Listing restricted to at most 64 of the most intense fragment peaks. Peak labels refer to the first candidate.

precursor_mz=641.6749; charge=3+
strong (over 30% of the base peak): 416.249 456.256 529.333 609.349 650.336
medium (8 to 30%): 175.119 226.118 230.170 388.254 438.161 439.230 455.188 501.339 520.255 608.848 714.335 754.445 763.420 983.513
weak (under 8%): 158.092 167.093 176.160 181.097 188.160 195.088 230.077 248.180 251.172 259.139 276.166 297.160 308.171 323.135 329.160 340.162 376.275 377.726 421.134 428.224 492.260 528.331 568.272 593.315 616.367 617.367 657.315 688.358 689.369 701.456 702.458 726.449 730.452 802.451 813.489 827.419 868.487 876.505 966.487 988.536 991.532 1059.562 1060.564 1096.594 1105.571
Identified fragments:
y1-NH3: 158.092
GH-CO internal: 167.093
y1: 175.119
GH internal: 195.088
PQ internal: 226.118
ND internal: 230.077
whole tag: 230.170
y2-NH3: 259.139
y2: 276.166
y5-CH4SO++: 297.160
LGH internal: 308.171
y5++: 329.160
PQN internal: 340.162
a1: 388.254
b1: 416.249
PQND internal: 455.188
y4-CH4SO: 456.256
a2: 501.339
y4: 520.255
b2: 529.333
PQNDL internal: 568.272
y5-CH4SO: 593.315
y6-CH4SO: 650.336
y5: 657.315
y6: 714.335
a4: 726.449
b4: 754.445
y7-CH4SO: 763.420
y7: 827.419
b5: 868.487
y8-CH4SO: 876.505
b6-NH3: 966.487
b6: 983.513
y9-CH4SO: 991.532
b7: 1096.594
y10-CH4SO: 1105.571
Top candidate: [+229.1629]-WLPQNDLLGHPM[+15.9949]TR
How sure: very high, 99%
Explained intensity: 75%
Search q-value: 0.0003
Observed mass: 1922.003 Da
Residues the ladder does not order: P3-Q4, P11-M12

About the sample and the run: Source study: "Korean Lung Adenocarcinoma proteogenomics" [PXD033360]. The sample comes from Homo sapiens. Experimental condition: material: lung tissue; clinical group: never-smoker lung adenocarcinoma without EGFR or ALK alteration; extract: tryptic peptides, high-pH reversed-phase fraction, global proteome; fraction: 14. Digestion was done with trypsin. Spectra were acquired by HCD fragmentation; the instrument was Q Exactive.